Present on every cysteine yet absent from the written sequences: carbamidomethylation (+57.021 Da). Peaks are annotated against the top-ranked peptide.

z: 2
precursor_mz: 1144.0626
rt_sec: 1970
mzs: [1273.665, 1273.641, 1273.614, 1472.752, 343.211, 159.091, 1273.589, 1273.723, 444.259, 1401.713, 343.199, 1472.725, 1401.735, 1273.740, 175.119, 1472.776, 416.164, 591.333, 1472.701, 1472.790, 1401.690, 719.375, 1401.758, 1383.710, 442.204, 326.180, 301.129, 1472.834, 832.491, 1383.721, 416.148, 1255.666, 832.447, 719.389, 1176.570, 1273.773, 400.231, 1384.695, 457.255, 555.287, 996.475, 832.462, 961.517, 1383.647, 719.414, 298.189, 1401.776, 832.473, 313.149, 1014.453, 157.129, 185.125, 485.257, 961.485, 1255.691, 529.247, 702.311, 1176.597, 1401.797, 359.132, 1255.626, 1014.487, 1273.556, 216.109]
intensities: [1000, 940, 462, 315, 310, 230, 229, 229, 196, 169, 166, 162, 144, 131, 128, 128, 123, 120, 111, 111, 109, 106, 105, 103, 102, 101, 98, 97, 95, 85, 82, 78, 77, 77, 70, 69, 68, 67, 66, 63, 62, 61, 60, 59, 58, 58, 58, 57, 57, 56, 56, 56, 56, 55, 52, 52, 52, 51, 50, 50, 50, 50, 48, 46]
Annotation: [(175.119, "y1"), (343.211, "y3"), (444.259, "y4"), (591.333, "y5"), (719.389, "y6"), (832.473, "y7"), (961.517, "y8"), (1176.597, "y10"), (1273.665, "y11"), (1401.713, "y12"), (1472.752, "y13"), (185.125, "b2"), (485.257, "b5"), (1014.453, "b10"), (326.180, "y3-NH3"), (1255.626, "y11-H2O"), (1383.710, "y12-H2O"), (1384.695, "y12-NH3"), (1014.487, "y18-H2O^2"), (996.475, "b10-H2O"), (457.255, "a5"), (301.129, "int(GGW)"), (159.091, "W immonium")]
Possible peptides:
1) AIGGWDSQAQPSQEIQFTPAR | very high
Modifications: none
Bonds covered: 13 of 20
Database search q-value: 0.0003
Neutral mass: 2286.111 Da
Residues the ladder does not order: A1-I2, G3-W5, D6-Q8, S12-Q13, P19-A20

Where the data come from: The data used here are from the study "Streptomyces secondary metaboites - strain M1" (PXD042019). This one is from Streptomyces globisporus. The protease used was trypsin. Acquisition was done on TripleTOF 5600.